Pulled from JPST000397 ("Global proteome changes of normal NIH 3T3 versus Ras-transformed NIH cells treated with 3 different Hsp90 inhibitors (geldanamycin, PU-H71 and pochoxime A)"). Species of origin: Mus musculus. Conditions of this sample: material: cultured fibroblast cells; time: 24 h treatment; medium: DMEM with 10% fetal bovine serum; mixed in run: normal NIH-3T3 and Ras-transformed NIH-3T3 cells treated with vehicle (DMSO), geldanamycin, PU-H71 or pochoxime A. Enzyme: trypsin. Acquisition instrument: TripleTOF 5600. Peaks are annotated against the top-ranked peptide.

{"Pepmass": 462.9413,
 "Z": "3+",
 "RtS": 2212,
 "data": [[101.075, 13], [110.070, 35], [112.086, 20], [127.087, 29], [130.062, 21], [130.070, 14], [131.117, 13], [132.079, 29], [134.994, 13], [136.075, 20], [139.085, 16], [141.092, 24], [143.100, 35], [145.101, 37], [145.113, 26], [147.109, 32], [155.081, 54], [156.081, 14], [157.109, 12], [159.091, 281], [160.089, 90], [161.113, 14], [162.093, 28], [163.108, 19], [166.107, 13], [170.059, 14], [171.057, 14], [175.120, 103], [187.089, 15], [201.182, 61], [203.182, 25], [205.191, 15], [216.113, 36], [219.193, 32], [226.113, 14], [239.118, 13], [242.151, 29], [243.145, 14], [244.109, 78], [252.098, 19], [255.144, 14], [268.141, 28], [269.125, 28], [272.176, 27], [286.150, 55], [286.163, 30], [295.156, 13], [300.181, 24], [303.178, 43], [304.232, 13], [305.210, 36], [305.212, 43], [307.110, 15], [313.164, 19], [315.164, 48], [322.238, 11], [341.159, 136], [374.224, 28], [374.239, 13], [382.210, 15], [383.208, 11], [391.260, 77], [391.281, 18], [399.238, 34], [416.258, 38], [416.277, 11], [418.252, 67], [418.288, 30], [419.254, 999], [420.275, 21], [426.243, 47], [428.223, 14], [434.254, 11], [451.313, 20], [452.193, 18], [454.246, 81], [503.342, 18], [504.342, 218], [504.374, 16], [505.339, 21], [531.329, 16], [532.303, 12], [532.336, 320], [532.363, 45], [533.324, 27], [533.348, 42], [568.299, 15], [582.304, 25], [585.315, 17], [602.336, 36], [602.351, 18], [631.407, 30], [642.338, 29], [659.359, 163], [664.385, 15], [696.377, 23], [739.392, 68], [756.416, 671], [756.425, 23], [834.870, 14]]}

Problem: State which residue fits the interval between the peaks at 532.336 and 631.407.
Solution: The match is valine (V): gap 99.071, residue mass 99.068.

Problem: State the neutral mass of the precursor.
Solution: Evaluating 3 × (m/z − 1.00728) gives 1385.802 Da.

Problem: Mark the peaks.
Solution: 175.120: y(1) +R; 303.178: y(2) +Q; 416.258: y(3) +L; 602.336: y(4) +W; 659.359: y(5) +G; 756.416: y(6) +P; 419.254: b(1) +(+304.21)-N; 532.336: b(2) +I; 631.407: b(3) +V; 157.109: y(1)-H2O; 286.150: y(2)-NH3; 399.238: y(3)-NH3; 585.315: y(4)-NH3; 642.338: y(5)-NH3; 739.392: y(6)-NH3; 391.260: a(1); 504.342: a(2); 127.087: internal PG-CO; 155.081: internal PG; 216.113: internal GW-CO; 242.151: internal LQ; 244.109: internal GW; 341.159: internal PGW; 454.246: internal PGWL; 582.304: internal PGWLQ; 112.086: immonium R-NH3; 159.091: immonium W; 305.212: cleaved tag

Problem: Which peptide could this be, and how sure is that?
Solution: (+304.21)-NIVPGWLQR, probability 0.99